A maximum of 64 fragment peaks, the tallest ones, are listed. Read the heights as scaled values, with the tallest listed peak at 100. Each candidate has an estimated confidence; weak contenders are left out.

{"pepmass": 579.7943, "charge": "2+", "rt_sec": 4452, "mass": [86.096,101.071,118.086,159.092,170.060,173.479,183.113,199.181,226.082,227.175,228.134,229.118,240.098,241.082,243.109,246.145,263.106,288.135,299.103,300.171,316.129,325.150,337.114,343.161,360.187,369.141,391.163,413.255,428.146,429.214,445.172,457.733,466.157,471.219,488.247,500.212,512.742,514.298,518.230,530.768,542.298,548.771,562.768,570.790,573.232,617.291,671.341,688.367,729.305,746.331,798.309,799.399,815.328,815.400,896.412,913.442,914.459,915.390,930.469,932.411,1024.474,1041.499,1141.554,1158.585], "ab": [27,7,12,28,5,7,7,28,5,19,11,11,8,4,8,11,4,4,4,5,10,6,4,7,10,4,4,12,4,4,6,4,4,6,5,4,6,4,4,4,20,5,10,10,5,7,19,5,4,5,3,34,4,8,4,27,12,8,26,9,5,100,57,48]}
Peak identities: 118.09 [y1], 246.15 [y2], 360.19 [y3], 488.25 [y4], 617.29 [y5], 746.33 [y6], 932.41 [y7], 227.18 [b2], 413.26 [b3], 542.30 [b4], 671.34 [b5], 799.40 [b6], 913.44 [b7], 1041.50 [b8], 228.13 [y2-H2O], 229.12 [y2-NH3], 343.16 [y3-NH3], 471.22 [y4-NH3], 729.31 [y6-NH3], 915.39 [y7-NH3], 896.41 [b7-NH3], 1024.47 [b8-NH3], 199.18 [a2], 570.79 [parent-H2O++], 1158.59 [parent], 243.11 [internal QN], 288.14 [internal WE-CO], 300.17 [internal LW], 316.13 [internal WE], 429.21 [internal LWE], 445.17 [internal WEE], 500.21 [internal EQNQ], 573.23 [internal WEEQ], 86.10 [L/I immonium], 101.07 [Q immonium], 159.09 [W immonium]
Possible peptides:
#1 ILWEEQNQV (confidence 99%)
Modified residues: none
Molecular formula: C52H79N13O17
Monoisotopic mass: 1157.5717 Da
Explained intensity: 71%
Bond coverage: 7 of 8
Protein: Mitogen-activated protein kinase kinase kinase 15 (MAP3K15, Q6ZN16)
Residues the ladder does not order: none

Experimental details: Sample source (organism): Homo sapiens. Experimental condition: run type: fraction series; strain: SK-N-MC expressing HLA-A*02:01; material: cells; health: Ewing sarcoma; treatment: untreated; extract: HLA class I peptides (bb7.2 immunoprecipitation); fraction: 1. Note that the peptides were measured with no protease digestion. Data acquired on Orbitrap Fusion.